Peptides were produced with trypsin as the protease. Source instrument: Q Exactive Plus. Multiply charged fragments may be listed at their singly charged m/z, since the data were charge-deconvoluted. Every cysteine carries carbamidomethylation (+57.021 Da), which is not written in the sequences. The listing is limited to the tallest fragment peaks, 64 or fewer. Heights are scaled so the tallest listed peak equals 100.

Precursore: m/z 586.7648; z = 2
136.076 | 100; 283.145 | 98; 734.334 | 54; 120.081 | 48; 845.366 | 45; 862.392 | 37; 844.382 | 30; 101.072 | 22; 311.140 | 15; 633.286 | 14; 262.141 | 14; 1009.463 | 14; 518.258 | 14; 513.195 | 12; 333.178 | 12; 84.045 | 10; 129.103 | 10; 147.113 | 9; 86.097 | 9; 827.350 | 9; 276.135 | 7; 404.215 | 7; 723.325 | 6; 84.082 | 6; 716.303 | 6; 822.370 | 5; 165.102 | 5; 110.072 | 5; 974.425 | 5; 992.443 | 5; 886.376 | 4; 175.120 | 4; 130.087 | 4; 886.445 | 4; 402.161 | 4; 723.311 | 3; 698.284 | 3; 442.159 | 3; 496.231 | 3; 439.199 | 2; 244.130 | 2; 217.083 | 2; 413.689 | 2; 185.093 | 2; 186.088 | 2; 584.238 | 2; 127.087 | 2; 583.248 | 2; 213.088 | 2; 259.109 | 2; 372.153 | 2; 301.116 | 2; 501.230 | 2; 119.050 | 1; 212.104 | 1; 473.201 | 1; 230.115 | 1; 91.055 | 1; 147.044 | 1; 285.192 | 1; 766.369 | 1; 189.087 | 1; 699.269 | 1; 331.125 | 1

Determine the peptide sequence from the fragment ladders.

A precursor at m/z 586.7648 with charge 2+ means a neutral mass of 1171.515 Da.

Reading the y ions from the C-terminus, with water plus a proton (19.018) as the start:
y1 147.113: +128.095 = K
y2 262.141: +115.028 = D
y3 333.178: +71.037 = A
y4 404.215: +71.037 = A
y5 518.258: +114.043 = N
y6 633.286: +115.028 = D
y7 734.334: +101.048 = T
y8 862.392: +128.058 = Q
y9 1009.463: +147.071 = F
The whole peptide (MH+) lies 163.06 above the last y ion, matching Y

b ions, from the N-terminus, starting at a proton (1.007):
b2 311.140: +310.133 = a gap consistent with F + Y
b3 439.199: +128.059 = Q

Match = YFQTDNAADK, mass (calc.) = 1171.515 Da.

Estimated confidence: 99%
Fragment assignments: 147.113 [y1 +K], 262.141 [y2 +D], 333.178 [y3 +A], 404.215 [y4 +A], 518.258 [y5 +N], 633.286 [y6 +D], 734.334 [y7 +T], 862.392 [y8 +Q], 1009.463 [y9 +F], 311.140 [b2 +YF], 439.199 [b3 +Q], 129.103 [y1-H2O], 130.087 [y1-NH3], 244.130 [y2-H2O], 501.230 [y5-NH3], 844.382 [y8-H2O], 845.366 [y8-NH3], 992.443 [y9-NH3], 496.231 [y9-H2O++], 283.145 [a2], 186.088 [int. NA], 189.087 [int. TD-CO], 212.104 [int. QT-H2O], 217.083 [int. TD], 230.115 [int. QT], 276.135 [int. FQ], 301.116 [int. DNA], 331.125 [int. TDN], 372.153 [int. DNAA], 402.161 [int. TDNA], 84.045 [imm(Q-NH3)], 84.082 [imm(K-NH3)], 101.072 [imm(Q)], 120.081 [imm(F)], 136.076 [imm(Y)]